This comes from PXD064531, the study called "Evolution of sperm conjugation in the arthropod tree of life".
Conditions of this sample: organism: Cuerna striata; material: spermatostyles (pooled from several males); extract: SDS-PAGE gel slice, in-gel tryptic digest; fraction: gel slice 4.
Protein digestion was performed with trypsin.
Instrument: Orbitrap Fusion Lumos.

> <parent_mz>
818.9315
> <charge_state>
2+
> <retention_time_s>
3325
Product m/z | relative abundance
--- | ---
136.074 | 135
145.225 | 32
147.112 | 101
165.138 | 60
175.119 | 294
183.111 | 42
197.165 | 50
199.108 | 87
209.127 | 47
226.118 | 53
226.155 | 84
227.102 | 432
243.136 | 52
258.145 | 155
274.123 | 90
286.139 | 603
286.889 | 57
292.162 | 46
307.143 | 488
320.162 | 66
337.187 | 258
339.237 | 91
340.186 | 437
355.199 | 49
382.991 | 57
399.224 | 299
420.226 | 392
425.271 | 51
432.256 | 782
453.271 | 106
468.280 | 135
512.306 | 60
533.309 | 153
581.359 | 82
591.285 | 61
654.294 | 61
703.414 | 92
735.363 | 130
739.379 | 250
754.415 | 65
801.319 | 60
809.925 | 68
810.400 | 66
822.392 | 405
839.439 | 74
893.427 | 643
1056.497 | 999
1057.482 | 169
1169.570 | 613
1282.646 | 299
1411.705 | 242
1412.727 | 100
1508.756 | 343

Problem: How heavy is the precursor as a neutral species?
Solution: (m/z − 1.00728) × 2 = 1635.848 Da.

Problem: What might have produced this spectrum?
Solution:
1) KPELLYASSTDGTVR	very strong, 99%

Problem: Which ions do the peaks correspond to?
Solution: 136.07: imm. Y | 175.12: y1 | 199.11: int PE-CO | 209.13: b2-NH3 | 226.16: b2 | 227.10: int PE | 258.15: int GTV | 337.19: b3-H2O | 340.19: int PEL | 355.20: b3 | 432.26: y4 | 453.27: int PELL | 468.28: b4 | 581.36: b5 | 735.36: y7 | 809.93: prec-H2O++ | 822.39: y8 | 893.43: y9 | 1056.50: y10 | 1169.57: y11 | 1282.65: y12 | 1411.71: y13 | 1508.76: y14

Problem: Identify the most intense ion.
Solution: It is y10 at m/z 1056.497: the last 10 residues (YASSTDGTVR), charge 1+.

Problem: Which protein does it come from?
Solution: Anaphase-promoting complex subunit 4 WD40 domain-containing protein (g.16689, A0A1B6G4E3, Cuerna arida), residues 120 to 134.